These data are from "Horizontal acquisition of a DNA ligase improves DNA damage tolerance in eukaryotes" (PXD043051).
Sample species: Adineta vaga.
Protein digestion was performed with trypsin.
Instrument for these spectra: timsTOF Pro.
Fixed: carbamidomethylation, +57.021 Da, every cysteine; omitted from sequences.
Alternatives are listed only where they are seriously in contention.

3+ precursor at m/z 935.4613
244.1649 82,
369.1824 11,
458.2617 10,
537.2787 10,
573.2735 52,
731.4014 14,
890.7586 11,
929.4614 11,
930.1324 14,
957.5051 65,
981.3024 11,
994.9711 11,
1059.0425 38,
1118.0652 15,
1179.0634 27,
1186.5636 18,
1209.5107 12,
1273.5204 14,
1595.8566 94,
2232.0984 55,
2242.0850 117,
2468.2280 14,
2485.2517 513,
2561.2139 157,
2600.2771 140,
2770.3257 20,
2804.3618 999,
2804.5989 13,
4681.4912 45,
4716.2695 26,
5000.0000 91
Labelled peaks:
  244.1649 y2
  458.2617 y4
  1595.8566 y15
  1059.0425 y19++
  2485.2517 y23
  2600.2771 y24
  573.2735 b6
  1209.5107 b11
  2232.0984 b21
  2561.2139 b24
  2468.2280 y23-NH3
  929.4614 prec-H2O+++
  2804.3618 prec
Peptide call: GFDPGVDTYQEPPKDGTSLKVDVDPK - probable
Modifications: none; Calculated monoisotopic mass: 2803.3552 Da; Explained intensity: 80%; Cleavages seen: 8 of 25; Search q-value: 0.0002; Measured neutral mass: 2803.362 Da; Residues whose order the peaks leave open: G1-F2, P4-V6, T8-E11, P12-V21, V23-D24, P25-K26